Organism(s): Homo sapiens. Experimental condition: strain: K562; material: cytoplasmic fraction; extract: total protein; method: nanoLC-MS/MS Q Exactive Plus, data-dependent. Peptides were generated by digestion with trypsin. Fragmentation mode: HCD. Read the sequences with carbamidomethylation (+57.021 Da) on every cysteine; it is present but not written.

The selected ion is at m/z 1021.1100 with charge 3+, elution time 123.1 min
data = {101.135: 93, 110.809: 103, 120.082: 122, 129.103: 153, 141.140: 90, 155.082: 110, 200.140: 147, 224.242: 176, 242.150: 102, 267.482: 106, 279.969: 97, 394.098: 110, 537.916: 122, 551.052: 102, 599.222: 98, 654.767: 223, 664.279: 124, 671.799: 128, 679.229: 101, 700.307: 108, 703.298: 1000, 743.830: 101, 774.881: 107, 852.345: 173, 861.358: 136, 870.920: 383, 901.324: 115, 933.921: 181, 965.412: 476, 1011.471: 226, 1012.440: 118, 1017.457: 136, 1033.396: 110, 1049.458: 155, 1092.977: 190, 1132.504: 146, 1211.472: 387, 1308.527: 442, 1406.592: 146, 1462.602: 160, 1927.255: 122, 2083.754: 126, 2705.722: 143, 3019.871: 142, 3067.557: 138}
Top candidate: GAINMGDAFSPAPAGNQGPPPMMGMNM[Oxidation]NNR
Estimated probability: 0.85
Modifications: oxidation on M27
Molecular formula: C125H197N39O41S5
Error: -1.7 ppm
Share of listed intensity explained: 49%
Cleavages seen: 10 of 29
Source protein: Paraspeckle component 1 (PSPC1, Q8WXF1)
Interpreted peaks: Imm-F = 120.082, GP internal = 155.082, b3 = 242.150, y11++ = 654.767, y5 = 664.279, y12++ = 703.298, y7 = 852.345, y18++ = 965.412, y20-CH4SO++ = 1017.457, y20++ = 1049.458, y21++ = 1092.977, b12 = 1132.504, y10 = 1211.472, y11 = 1308.527, y13 = 1462.602